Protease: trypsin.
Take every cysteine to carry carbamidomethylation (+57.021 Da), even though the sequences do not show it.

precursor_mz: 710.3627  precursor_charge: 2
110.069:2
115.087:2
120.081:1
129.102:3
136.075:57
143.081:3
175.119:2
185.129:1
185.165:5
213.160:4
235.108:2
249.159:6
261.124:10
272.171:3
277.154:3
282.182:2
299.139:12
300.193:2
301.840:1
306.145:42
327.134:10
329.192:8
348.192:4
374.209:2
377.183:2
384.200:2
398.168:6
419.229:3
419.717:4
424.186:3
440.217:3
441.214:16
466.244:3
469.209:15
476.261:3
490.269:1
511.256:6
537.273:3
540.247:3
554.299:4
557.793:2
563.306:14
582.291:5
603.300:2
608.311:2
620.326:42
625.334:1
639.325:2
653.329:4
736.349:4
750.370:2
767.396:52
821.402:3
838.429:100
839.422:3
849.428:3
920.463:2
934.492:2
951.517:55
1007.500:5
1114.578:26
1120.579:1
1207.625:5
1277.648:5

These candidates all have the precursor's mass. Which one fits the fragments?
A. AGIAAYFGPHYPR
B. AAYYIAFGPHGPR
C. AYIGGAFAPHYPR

Candidate B. Matched b and y ions: 2 for A, 20 for B and 4 for C.

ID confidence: very strong, 99%
Peak assignments:
a2	115.09
Imm-F	120.08
Imm-Y	136.08
b2	143.08
y1	175.12
internal IA	185.13
internal AY	235.11
internal YI-CO	249.16
y2	272.17
internal YI	277.15
internal YY-CO	299.14
b3	306.15
internal YY	327.13
y3	329.19
internal YIA	348.19
y7 2+	384.20
internal AYY	398.17
y8 2+	419.72
internal YYI	440.22
a4	441.21
b4	469.21
y9 2+	476.26
internal AYYI	511.26
a5	554.30
y10 2+	557.79
y5	563.31
b5	582.29
y6-NH3	603.30
y6	620.33
a6	625.33
y11 2+	639.33
b6	653.33
y7-NH3	750.37
y7	767.40
y8-NH3	821.40
y8	838.43
y9-NH3	934.49
y9	951.52
y10	1114.58
y11	1277.65
Probable co-eluting peptide: IVSLSAISSQEASK (2+, m/z 710.39): b2 213.16, b3 300.19, y7 736.35, y8 849.43, y9 920.46, y10 1007.50, y11 1120.58